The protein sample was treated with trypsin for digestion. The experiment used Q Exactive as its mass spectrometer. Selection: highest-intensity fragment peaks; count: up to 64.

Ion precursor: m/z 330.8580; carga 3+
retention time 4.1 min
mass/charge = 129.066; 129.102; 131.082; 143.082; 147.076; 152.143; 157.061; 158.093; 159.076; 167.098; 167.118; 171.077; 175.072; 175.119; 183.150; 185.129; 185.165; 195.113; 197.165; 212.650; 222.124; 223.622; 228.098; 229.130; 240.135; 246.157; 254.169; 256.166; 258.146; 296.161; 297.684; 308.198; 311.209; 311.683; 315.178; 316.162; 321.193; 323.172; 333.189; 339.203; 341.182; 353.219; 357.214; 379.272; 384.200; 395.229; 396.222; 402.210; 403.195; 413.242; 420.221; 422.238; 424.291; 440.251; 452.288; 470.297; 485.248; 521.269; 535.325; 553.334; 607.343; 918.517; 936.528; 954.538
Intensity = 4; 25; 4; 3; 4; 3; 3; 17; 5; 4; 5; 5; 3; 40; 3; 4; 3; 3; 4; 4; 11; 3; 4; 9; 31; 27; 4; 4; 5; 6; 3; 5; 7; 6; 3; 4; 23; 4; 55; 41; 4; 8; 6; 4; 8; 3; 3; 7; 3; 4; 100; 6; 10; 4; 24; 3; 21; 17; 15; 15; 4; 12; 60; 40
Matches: {"EKVLTSSAR": "confident"}
Calculated monoisotopic mass: 989.5506 Da
Mass error: +1.6 ppm
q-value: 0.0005
Observed mass: 989.552 Da
Residues whose order the peaks leave open: E1-K2
Fragment matches: 420.221: y4, 333.189: y3, 339.203: b3-18, 175.119: y1, 240.135: b2-18, 246.157: y2, 452.288: b4-18, 521.269: y5, 158.093: y1-17, 553.334: b5-18, 229.130: y2-17, 402.210: y4-18, 357.214: b3, 258.146: b2, 159.076: int. SA, 131.082: int. SA-28, 316.162: y3-17, 147.076: int. SS-28, 167.098: y3^2, 315.178: y3-18, 403.195: y4-17, 157.061: int. SS-18, 470.297: b4, 175.072: int. SS